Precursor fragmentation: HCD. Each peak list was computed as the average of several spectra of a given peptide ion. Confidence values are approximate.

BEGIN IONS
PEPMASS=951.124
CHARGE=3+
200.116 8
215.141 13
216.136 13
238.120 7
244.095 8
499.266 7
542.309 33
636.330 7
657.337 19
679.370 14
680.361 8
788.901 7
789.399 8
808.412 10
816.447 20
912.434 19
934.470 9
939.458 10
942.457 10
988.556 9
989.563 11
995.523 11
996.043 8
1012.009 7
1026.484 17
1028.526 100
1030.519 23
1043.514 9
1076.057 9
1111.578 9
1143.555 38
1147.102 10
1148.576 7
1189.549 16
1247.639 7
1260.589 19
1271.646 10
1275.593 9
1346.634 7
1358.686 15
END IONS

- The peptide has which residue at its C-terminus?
  Arginine (R).

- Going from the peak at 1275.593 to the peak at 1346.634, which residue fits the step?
  They sit 71.041 apart, and that matches alanine (A) (residue mass 71.037).

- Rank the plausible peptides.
  GEGDAEAAKLFADAFSKDPDFYAFIR [high]

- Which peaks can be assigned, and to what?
  y(8) 1028.526
y(9) 1143.555
y(6) 816.447
b(18)^2+ 912.434
y(11) 1358.686
internal-SK 216.136
b(10) 942.457
y(10) 1271.646
y(20)^2+ 1147.102
y(19)^2+ 1111.578
y(18)^2+ 1076.057
b(13) 1275.593
y(13)^2+ M+1 789.399
b(3) 244.095
y(10)^2+ 636.330
y(17)^2+ 1012.009
b(14) 1346.634
y(13)^2+ 788.901